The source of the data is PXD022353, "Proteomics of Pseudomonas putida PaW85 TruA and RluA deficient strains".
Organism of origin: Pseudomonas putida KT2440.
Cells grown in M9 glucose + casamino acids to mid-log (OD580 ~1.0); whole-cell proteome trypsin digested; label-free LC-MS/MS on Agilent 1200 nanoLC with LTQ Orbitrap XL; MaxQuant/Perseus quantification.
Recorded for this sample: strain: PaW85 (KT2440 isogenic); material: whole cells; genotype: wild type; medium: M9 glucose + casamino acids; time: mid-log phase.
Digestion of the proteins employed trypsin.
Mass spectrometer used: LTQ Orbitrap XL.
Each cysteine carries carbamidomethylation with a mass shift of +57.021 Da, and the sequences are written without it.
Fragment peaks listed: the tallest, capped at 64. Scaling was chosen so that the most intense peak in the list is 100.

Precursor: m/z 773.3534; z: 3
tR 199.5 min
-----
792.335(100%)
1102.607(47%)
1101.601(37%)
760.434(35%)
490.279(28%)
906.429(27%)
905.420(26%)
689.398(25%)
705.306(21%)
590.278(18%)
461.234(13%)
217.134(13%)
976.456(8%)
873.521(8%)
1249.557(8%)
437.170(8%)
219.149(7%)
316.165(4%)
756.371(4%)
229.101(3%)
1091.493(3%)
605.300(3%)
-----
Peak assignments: 461.234 y5, 590.278 y6, 705.306 y7, 792.335 y8, 905.420 y9, 906.429 b8, 976.456 y10, 1091.493 y11, 1249.557 y13
Peptide matches:
1. WGSLYDALYGTDAISDEGGAEK (fairly high)
Precursor mass error: -0.1 ppm
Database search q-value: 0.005
Protein: Malate synthase G (glcB, Q88QX8)
Residues: 135-156
Organism: Pseudomonas putida
Neutral mass: 2317.038 Da